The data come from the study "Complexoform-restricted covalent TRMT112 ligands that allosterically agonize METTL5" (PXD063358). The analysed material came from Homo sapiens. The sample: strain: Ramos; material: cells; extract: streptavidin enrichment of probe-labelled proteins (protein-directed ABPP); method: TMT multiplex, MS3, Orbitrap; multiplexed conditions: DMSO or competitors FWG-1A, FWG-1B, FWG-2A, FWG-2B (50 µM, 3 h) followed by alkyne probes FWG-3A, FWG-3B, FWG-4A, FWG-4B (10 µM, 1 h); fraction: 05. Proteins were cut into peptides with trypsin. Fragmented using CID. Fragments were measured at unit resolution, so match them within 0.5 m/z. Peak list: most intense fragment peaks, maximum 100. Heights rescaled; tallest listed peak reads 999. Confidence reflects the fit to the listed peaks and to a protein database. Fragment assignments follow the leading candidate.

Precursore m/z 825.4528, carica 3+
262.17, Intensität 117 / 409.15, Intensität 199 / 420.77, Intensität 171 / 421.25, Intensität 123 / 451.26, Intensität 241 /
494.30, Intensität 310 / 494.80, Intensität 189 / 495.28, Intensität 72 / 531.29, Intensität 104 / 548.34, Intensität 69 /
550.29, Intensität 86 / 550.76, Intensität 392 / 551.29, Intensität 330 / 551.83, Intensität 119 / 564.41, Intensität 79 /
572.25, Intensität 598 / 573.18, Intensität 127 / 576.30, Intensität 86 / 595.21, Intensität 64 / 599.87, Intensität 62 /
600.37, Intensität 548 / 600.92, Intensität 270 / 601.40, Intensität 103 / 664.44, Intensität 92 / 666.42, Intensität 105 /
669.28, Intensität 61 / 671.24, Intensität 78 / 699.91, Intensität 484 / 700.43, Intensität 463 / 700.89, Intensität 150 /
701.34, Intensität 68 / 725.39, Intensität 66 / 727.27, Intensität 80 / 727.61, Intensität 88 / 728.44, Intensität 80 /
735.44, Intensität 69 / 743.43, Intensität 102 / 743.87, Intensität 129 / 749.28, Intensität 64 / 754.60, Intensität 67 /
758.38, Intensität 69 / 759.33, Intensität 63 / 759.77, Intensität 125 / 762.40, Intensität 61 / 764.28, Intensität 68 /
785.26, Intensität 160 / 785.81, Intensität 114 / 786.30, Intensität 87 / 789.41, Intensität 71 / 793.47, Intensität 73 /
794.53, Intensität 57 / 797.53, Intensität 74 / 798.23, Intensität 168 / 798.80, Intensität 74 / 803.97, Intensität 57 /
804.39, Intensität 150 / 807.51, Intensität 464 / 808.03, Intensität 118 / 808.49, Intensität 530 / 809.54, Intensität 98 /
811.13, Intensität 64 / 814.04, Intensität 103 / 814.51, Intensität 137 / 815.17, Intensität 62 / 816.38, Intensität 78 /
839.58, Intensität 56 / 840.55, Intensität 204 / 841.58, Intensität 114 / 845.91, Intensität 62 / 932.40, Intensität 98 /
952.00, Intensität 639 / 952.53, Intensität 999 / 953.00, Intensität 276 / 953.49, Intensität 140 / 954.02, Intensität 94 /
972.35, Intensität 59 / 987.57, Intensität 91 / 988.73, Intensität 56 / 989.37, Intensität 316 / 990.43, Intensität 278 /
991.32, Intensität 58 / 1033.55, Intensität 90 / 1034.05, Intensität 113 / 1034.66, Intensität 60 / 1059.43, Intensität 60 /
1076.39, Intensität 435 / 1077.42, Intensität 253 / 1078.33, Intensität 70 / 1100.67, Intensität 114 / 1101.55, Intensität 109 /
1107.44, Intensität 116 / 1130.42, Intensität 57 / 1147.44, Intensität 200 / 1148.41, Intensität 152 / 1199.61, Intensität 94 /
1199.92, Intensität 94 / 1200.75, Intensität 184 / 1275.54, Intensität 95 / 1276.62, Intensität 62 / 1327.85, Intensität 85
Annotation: 262.17 y(2); 409.15 y(3); 572.25 y(4); 671.24 y(5); 785.26 y(6); 932.40 y(7); 989.37 y(8); 1076.39 y(9); 1147.44 y(10); 1275.54 y(11); 531.29 b(2); 727.61 b(4); 840.55 b(5); 987.57 b(6); 494.30 b(6)++; 1100.67 b(7); 1199.92 b(8); 1327.85 b(9); 664.44 b(9)++; 699.91 b(10)++; 743.43 b(11)++; 952.53 b(15)++; 1034.05 b(16)++; 1059.43 y(9)-NH3; 1130.42 y(10)-NH3; 600.37 a(3); 573.18 y(4) iso1; 841.58 b(5) iso1; 988.73 b(6) iso1; 1077.42 y(9) iso1; 1148.41 y(10) iso1; 1276.62 y(11) iso1
ID: (tmtpro)-LLPVIFLVQASGM(ox)NVYM(ox)SR (almost certain, 99%)
Modified residues: a TMTpro tag on the N-terminus, oxidation on M13 and oxidation on M17
Theoretical neutral mass: 2473.3398 Da
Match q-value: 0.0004
From protein: Sideroflexin-4 (SFXN4, Q6P4A7)
Position in protein: 199-217
Protein's organism: Homo sapiens
Precursor neutral mass: 2473.337 Da